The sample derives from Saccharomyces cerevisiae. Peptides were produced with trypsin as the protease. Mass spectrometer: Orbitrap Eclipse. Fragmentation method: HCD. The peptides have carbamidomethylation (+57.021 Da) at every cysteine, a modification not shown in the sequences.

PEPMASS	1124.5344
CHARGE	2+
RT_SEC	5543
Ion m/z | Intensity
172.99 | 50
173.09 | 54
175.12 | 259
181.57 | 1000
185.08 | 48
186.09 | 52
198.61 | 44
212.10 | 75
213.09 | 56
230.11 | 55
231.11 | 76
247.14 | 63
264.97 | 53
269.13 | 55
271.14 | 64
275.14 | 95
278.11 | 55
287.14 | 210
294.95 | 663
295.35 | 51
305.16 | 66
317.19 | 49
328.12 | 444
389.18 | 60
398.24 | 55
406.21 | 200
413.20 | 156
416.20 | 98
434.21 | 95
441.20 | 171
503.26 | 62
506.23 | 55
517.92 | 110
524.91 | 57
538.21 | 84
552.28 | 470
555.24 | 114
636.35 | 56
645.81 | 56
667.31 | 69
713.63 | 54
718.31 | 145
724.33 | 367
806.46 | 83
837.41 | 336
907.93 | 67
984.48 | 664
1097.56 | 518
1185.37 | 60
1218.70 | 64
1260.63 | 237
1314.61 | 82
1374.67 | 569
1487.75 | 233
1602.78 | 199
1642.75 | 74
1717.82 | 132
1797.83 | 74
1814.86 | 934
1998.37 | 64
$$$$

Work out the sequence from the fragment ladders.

Converting the precursor at m/z 1124.5344 (2+) to neutral mass gives 2247.054 Da.

y series, C-terminal end first, starting from the mass of water plus a proton (19.018):
y1 175.12: +156.10 = R
y? 552.28: +377.16 = an unassigned stretch
y? 667.31: +115.03 = D
y? 724.33: +57.02 = G
y? 837.41: +113.08 = L/I
y? 984.48: +147.07 = F
y? 1097.56: +113.08 = L/I
y? 1260.63: +163.07 = Y
y? 1374.67: +114.04 = N
y? 1487.75: +113.08 = L/I
y? 1602.78: +115.03 = D
y? 1717.82: +115.04 = D
y? 1814.86: +97.04 = P
From the last y ion to the intact peptide (MH+): 433.20 = an unassigned stretch

Take a proton (1.007) as the start and read the b series from the N-terminus:
b2 173.09: +172.08 = a gap that fits A + T (order open)
b3 230.11: +57.02 = G
b4 287.14: +57.03 = G
b5 434.21: +147.07 = F

From these steps alone: {172.08}GGFPDDLNYLFLGD{377.16}R. Any L could be I.

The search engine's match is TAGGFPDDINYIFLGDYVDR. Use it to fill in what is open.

172.08 = TA (calculated 172.085)
377.16 = YVD (calculated 377.159)
Peptide mass: 2247.048 Da (calculated).

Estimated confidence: firm
Assigned peaks: y15 = 1814.86 | y8 = 984.48 | y11 = 1374.67 | y9 = 1097.56 | y4 = 552.28 | int(PDD) = 328.12 | y6 = 724.33 | y7 = 837.41 | y1 = 175.12 | y10 = 1260.63 | y12 = 1487.75 | b4 = 287.14 | a5 = 406.21 | y13 = 1602.78 | int(PDDI) = 441.20 | int(PDDINY) = 718.31 | y14 = 1717.82 | int(PDDIN) = 555.24 | b5-H2O = 416.20 | b5 = 434.21 | b3-H2O = 212.10 | y15-NH3 = 1797.83 | y5 = 667.31 | y15²⁺ = 907.93 | int(PD) = 213.09 | b4-H2O = 269.13 | int(NY) = 278.11 | b3 = 230.11 | int(DINY) = 506.23 | b2 = 173.09 | int(AGG) = 186.09